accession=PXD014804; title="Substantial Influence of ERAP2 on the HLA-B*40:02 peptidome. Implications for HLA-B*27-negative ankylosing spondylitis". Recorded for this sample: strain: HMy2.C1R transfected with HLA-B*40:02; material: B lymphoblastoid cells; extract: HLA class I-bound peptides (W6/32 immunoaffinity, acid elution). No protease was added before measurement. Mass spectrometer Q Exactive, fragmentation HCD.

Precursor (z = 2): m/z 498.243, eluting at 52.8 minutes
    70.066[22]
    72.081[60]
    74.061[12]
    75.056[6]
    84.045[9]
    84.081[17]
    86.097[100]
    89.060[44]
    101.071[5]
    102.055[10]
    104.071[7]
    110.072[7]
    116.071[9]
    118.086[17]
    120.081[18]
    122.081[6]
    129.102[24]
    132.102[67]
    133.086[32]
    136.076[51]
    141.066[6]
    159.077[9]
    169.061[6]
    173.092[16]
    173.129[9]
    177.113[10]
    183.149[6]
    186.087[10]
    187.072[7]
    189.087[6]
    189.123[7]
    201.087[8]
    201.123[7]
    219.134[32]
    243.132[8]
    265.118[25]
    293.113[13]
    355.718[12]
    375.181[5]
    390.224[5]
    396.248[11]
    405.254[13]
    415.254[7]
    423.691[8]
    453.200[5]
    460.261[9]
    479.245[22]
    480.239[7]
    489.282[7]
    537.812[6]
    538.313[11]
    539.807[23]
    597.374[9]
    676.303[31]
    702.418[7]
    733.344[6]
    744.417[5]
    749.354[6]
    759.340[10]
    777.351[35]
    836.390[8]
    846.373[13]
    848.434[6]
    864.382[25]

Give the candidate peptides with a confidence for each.
AERFGDTSL (prob. 99%)

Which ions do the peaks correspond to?
74.061 immonium T, 84.045 immonium E-H2O, 86.097 immonium L/I, 102.055 immonium E, 120.081 immonium F, 132.102 y1, 173.092 a2, 201.087 b2, 201.123 y2-H2O, 219.134 y2, 423.691 b8-H2O++, 676.303 b6, 749.354 a7, 759.340 b7-H2O, 777.351 b7, 836.390 a8, 846.373 b8-H2O, 864.382 b8

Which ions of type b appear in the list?
b2, b6, b7 and b8.

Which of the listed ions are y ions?
y1 and y2.

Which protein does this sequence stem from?
Inositol polyphosphate-4-phosphatase type I A (INPP4A, Q96PE3), residues 810 to 818.